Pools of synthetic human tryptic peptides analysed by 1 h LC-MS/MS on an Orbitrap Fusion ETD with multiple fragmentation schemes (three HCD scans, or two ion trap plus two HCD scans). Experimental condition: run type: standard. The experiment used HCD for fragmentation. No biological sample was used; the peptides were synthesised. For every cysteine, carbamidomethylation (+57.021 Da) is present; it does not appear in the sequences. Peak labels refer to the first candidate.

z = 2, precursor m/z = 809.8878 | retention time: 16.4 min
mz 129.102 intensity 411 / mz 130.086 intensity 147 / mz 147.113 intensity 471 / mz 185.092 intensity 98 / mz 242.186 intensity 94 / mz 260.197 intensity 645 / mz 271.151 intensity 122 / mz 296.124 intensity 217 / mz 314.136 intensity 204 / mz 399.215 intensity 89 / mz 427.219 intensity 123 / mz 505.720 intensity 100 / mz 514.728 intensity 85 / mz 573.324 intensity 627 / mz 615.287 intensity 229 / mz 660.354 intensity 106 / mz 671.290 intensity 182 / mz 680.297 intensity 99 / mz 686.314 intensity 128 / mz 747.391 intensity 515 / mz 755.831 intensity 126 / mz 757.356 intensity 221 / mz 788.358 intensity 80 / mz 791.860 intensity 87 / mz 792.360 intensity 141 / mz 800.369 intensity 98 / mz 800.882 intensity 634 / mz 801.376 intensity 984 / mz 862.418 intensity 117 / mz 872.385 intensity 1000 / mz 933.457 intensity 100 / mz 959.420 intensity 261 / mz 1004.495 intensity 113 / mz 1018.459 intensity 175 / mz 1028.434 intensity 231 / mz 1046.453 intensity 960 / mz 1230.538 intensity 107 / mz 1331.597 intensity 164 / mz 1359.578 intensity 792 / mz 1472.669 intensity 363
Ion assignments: 147.113: y1 +K, 260.197: y2 +L, 573.324: y5 +PSE, 660.354: y6 +S, 747.391: y7 +S, 862.418: y8 +D, 933.457: y9 +A, 1004.495: y10 +A, 271.151: b2 +NR, 399.215: b3 +Q, 615.287: b5 +SE, 686.314: b6 +A, 757.356: b7 +A, 872.385: b8 +D, 959.420: b9 +S, 1046.453: b10 +S, 1230.538: b12 +PS, 1359.578: b13 +E, 680.297: b13^2+, 1472.669: b14 +L, 129.102: y1-H2O, 130.086: y1-NH3, 242.186: y2-H2O, 1331.597: y13-NH3, 1028.434: b10-H2O, 514.728: b10-H2O^2+, 671.290: b13-H2O^2+, 1018.459: a10, 800.882: prec-H2O^2+, 801.376: prec-NH3^2+, 185.092: internal SP, 296.124: internal PSE-H2O, 314.136: internal PSE, 427.219: internal PSEL
Peptide call: NRQSEAADSSPSELK
Match probability: 99%
Mods: none; Calculated monoisotopic mass: 1617.7594 Da; Intensity explained: 94%; Bonds covered: 11 of 14; Precursor neutral mass: 1617.761 Da; Order not shown by the fragments: N1-R2, S4-E5, P11-S12